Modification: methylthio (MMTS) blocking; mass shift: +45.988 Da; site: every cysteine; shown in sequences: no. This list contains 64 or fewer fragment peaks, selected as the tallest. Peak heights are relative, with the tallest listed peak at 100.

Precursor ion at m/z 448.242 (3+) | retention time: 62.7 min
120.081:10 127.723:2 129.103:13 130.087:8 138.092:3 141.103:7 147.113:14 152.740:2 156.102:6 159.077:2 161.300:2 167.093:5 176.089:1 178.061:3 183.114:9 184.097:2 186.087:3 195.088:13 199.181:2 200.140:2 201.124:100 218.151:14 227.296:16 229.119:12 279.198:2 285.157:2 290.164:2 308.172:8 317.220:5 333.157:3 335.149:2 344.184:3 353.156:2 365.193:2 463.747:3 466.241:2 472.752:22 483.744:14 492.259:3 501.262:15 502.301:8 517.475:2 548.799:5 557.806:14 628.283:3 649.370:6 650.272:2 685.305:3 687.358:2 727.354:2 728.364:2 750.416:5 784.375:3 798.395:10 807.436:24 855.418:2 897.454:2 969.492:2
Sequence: DLLGHGTFGQVAK
Probability correct: 99%
PTMs: none; Formula: C60H95N17O18; Calculated mass: 1341.7041 Da; Intensity explained: 74%; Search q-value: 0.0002
Interpreted peaks:
201.124	a2
807.436	y8
472.752	y9++
501.262	y10++
147.113	y1
218.151	y2
557.806	y11++
129.103	y1-H2O
195.088	internal GH
229.119	b2
120.081	Imm-F
502.301	y5
130.087	y1-NH3
308.172	internal LGH
649.370	y6
548.799	y11-H2O++
317.220	y3
167.093	internal GH-CO
750.416	y7
333.157	internal FGQ
186.087	internal GQ
492.259	y10-H2O++
463.747	y9-H2O++
365.193	internal LGHG
353.156	internal GHGT
285.157	internal GQV
200.140	y2-H2O
159.077	internal GT

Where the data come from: Source organism: Arabidopsis thaliana. Cleavage enzyme: trypsin. Spectra from Orbitrap Exploris 480, fragmentation method HCD.